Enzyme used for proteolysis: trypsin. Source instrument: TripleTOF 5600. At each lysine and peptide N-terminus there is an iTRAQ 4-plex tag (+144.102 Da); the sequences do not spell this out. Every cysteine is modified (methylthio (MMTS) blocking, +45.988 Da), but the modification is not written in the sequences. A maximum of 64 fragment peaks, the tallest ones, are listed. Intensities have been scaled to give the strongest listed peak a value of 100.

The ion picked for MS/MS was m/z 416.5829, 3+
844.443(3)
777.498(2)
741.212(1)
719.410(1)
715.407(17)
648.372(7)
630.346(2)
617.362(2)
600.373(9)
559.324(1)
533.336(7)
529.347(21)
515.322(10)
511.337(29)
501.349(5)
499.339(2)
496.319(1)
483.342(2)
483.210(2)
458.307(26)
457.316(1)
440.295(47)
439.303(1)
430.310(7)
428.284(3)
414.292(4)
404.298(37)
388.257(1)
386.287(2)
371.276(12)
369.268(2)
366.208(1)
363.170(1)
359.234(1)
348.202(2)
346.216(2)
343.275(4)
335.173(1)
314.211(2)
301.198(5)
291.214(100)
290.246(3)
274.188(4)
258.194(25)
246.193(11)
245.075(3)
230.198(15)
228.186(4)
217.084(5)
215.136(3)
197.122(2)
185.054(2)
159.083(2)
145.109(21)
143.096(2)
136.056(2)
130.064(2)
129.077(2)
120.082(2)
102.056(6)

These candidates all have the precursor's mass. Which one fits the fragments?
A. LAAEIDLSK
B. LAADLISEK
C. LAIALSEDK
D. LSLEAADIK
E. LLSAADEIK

E, namely LLSAADEIK. Matching b and y ions: 2 for A, 2 for B, 2 for C, 5 for D and 12 for E.

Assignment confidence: high
Annotated peaks:
y1: 291.214
y2: 404.298
y3: 533.336
y4: 648.372
y5: 719.410
b1: 258.194
b2: 371.276
b3: 458.307
b4: 529.347
b5: 600.373
b6: 715.407
b7: 844.443
y1-NH3: 274.188
y2-H2O: 386.287
y3-H2O: 515.322
y4-H2O: 630.346
b3-H2O: 440.295
b4-H2O: 511.337
a1: 230.198
a3: 430.310
a4: 501.349
internal DE: 245.075
immonium E: 102.056
tag ion: 145.109